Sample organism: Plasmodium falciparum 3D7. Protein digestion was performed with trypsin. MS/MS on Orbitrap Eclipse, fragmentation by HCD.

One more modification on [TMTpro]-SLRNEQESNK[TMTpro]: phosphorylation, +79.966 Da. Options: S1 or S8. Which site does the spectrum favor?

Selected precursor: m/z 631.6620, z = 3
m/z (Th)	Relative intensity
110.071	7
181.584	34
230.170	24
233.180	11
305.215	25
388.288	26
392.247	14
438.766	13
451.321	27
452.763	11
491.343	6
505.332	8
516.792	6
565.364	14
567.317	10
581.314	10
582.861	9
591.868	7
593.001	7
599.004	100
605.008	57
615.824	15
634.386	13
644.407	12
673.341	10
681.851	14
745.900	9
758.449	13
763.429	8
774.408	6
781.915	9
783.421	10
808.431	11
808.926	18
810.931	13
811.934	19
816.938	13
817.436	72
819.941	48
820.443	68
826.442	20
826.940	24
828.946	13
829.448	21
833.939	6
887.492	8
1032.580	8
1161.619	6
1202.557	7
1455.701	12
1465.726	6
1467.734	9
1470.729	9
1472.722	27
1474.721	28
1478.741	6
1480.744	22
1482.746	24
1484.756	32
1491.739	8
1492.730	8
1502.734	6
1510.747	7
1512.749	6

Supporting ion data: b(1) at 392.247, b(5)²⁺ at 452.763 and b(7)²⁺ at 581.314. Fit: S8, not S1. The modification lies on S8, hence [TMTpro]-SLRNEQES[Phospho]NK[TMTpro].

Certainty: 0.99
Identified fragments: whole tag at 305.215, b(1) at 392.247, y(1) at 451.321, b(5)²⁺ at 452.763, b(2) at 505.332, b(6)²⁺ at 516.792, y(2) at 565.364, b(7)²⁺ at 581.314, prec-H3PO4³⁺ at 599.004, b(8)-H3PO4²⁺ at 615.824, y(3)-H3PO4 at 634.386, b(3)-NH3 at 644.407, b(4)-NH3 at 758.449, y(4)-H3PO4 at 763.429, b(5)-NH3 at 887.492, b(6) at 1032.580, b(7) at 1161.619